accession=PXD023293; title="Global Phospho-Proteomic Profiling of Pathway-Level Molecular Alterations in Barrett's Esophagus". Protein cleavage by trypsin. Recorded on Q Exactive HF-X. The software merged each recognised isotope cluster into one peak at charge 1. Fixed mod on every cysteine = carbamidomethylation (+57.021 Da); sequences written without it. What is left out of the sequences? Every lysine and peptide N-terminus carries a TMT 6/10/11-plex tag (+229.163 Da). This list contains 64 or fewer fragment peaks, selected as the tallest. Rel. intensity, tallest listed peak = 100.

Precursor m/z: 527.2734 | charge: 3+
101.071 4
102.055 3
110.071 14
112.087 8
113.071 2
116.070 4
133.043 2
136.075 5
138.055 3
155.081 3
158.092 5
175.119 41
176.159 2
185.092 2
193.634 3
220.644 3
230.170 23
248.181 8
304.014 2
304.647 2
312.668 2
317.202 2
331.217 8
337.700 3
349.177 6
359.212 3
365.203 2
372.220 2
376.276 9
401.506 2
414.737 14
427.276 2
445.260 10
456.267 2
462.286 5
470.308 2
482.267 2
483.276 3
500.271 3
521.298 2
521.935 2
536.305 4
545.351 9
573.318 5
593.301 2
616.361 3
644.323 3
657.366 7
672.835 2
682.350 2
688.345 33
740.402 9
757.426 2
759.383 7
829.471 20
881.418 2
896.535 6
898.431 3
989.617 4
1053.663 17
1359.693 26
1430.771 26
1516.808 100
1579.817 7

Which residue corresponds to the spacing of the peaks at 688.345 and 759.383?
A gap of 71.038 fits alanine (A), residue mass 71.037.

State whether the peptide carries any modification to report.
Yes, report oxidation on M6.

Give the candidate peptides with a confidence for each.
TNQDAM[Oxidation]ETLRR (prob. 0.99)

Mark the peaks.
[(101.071, "immonium Q"), (102.055, "immonium E"), (112.087, "immonium R-NH3"), (158.092, "y1-NH3"), (175.119, "y1"), (230.170, "whole tag"), (331.217, "b1"), (337.700, "y5²⁺"), (427.276, "y3-NH3"), (445.260, "b2"), (545.351, "y4"), (573.318, "b3"), (657.366, "y5-NH3"), (688.345, "b4"), (757.426, "y6-CH4SO"), (759.383, "b5")]

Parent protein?
Partitioning defective 3 homolog (PARD3, Q8TEW0), residues 654 to 664.

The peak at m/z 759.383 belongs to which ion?
Assignment for m/z 759.383: b5, i.e. the first 5 residues (TNQDA), charge 1+.

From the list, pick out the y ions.
y1, y4 and y5.